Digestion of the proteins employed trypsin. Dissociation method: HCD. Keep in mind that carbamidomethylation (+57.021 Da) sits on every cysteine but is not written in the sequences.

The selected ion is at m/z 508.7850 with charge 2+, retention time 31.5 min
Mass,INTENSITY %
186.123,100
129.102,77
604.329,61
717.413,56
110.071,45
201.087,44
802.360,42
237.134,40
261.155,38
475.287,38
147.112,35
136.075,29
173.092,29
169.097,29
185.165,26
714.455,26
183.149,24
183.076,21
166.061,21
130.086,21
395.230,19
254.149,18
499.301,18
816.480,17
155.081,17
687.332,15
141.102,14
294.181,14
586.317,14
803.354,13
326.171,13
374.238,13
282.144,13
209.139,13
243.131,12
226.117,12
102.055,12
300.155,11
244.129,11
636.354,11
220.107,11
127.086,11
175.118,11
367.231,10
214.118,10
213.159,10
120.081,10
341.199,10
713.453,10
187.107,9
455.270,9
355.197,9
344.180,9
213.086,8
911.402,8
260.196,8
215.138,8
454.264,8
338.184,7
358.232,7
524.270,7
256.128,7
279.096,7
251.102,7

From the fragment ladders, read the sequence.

The 2+ precursor at m/z 508.7850 corresponds to a neutral mass of 1015.555 Da.

With water plus a proton (19.018) as the starting point, the y ladder from the C-terminus reads:
y1 147.112: +128.094 = K
y2 261.155: +114.043 = N
y3 374.238: +113.083 = L/I
y4 475.287: +101.049 = T
y5 604.329: +129.042 = E
y6 717.413: +113.084 = L/I
y7 816.480: +99.067 = V
Step from the last y ion to MH+: 200.08 = a mass that would fit A + E

b series, read from the N-terminus, starting from a proton (1.007):
b2 201.087: +200.080 = a mass that would fit A + E
b3 300.155: +99.068 = V

From these steps alone: (200.080 Da)VLETLNK. Each L may be isoleucine.

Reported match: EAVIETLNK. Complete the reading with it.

EA weighs 200.080, for the gap of 200.080.
The peptide's calculated mass is 1015.555 Da.

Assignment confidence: 99%
Marked peaks: a1+ 102.055; y1-H2O+ 129.102; y1-NH3+ 130.086; y1+ 147.112; a2+ 173.092; b2-H2O+ 183.076; b2+ 201.087; y2-NH3+ 244.129; y2+ 261.155; b3-H2O+ 282.144; b3+ 300.155; IET-H2O internal 326.171; IET internal 344.180; y3+ 374.238; b4-H2O+ 395.230; y4+ 475.287; b5-H2O+ 524.270; y5-H2O+ 586.317; y5+ 604.329; y6+ 717.413; y7+ 816.480